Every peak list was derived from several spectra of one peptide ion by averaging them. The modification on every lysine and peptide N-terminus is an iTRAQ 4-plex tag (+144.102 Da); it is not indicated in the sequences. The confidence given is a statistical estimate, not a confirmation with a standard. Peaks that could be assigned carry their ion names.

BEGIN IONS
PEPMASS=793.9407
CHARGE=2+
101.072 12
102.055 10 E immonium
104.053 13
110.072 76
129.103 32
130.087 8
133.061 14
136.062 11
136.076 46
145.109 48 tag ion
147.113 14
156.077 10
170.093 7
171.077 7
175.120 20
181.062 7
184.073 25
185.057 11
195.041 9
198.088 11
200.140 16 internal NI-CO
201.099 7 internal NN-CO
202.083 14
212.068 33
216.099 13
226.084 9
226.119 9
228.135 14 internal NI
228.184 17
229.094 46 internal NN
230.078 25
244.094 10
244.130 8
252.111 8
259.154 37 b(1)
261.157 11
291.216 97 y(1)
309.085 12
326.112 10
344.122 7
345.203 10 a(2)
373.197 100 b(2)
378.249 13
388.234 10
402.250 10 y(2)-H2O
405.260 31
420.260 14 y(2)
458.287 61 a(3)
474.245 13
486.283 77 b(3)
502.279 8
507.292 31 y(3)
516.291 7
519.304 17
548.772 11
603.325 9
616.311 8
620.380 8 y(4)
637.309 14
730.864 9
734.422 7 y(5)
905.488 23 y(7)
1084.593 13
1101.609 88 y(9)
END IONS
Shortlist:
  NNIPVGNNISEK | 99%
Modifications: only the fixed ones
Chemical formula: C62[13C]6H115N19[15N]2O22
Calculated mass: 1585.8668 Da
Order not fixed by the main ion series: P4-V5, G6-N7

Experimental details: Species sampled: Plasmodium falciparum. The technique used to fragment the peptides was HCD.